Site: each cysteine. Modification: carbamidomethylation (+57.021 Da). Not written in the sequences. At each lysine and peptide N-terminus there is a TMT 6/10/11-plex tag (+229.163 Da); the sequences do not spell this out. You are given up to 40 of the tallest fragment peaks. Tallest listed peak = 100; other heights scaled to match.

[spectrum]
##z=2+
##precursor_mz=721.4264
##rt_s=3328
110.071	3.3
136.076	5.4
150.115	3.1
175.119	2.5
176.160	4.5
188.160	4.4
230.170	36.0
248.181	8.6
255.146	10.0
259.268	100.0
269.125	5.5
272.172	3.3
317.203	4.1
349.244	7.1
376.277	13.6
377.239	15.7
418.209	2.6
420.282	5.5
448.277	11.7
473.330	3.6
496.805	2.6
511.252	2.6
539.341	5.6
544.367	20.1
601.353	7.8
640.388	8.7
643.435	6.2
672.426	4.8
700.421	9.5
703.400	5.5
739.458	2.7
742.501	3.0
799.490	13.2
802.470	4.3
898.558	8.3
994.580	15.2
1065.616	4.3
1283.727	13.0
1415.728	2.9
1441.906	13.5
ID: FAPSAVTYK
Assignment confidence: 0.99
Calculated monoisotopic mass: 1440.8382 Da
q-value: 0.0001
Peak assignments: 136.076 imm(Y) | 230.170 intact tag | 349.244 a1 | 376.277 y1 | 377.239 b1 | 420.282 a2 | 448.277 b2 | 539.341 y2 | 640.388 y3 | 703.400 b5 | 739.458 y4 | 802.470 b6 | 994.580 y7 | 1065.616 y8

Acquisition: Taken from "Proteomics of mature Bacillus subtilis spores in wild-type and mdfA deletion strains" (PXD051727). The sample was obtained from Bacillus subtilis PY79. Recorded for this sample: strain: PY79; material: mature spores; extract: high pH reversed-phase peptide fraction; fraction: 6. Proteins were proteolysed with trypsin. Recorded on Orbitrap Fusion.